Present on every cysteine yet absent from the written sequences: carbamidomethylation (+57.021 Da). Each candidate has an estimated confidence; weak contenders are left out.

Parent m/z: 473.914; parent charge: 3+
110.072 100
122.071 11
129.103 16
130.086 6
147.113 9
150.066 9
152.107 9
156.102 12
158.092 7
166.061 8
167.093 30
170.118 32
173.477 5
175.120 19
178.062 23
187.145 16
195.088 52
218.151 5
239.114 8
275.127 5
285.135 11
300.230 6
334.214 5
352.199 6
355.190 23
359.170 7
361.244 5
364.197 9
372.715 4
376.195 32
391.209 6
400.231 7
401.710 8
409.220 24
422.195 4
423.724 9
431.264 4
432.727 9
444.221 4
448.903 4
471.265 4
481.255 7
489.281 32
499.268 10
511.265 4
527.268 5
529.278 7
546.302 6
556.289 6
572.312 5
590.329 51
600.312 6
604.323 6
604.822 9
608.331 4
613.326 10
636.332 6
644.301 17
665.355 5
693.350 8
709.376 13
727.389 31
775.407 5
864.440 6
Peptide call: GHK(+86.04)FHHTIGGSR
How sure: 0.90
Modifications: hydroxyisobutyrylation on K3
Elemental formula: C62H94N22O17
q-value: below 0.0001
Source protein: Large ribosomal subunit protein eL15 (Rpl15, Q9CZM2)
Position in protein: 177-188
Observed mass: 1418.720 Da
Order taken from the database: G1-H2, G9-S11
Ion assignments:
110.072: immonium H
195.088: b2+
590.329: y6+
376.195: y4+
489.281: y5+
727.389: y7+
167.093: a2+
409.220: b3+
355.190: y7-H2O++
175.120: y1+
709.376: y7-H2O+
285.135: int FH
613.326: y10++
499.268: int HK(+86.04)F
364.197: y7++
604.822: y10-H2O++ iso1
432.727: y8++
423.724: y8-H2O++
693.350: b5+
239.114: int HT
359.170: y4-NH3+
158.092: y1-NH3+
864.440: y8+
604.323: y10-H2O++
352.199: int HK(+86.04)
391.209: b3-H2O+
556.289: b4+
636.332: int HK(+86.04)FH
275.127: int HH
572.312: y6-H2O+
665.355: a5+
422.195: int FHH
471.265: y5-H2O+

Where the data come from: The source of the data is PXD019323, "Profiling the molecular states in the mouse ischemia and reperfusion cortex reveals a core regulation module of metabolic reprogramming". The biological material was derived from Mus musculus. Proteins were subjected to digestion with trypsin. Spectra were acquired by HCD fragmentation; the instrument was Q Exactive Plus.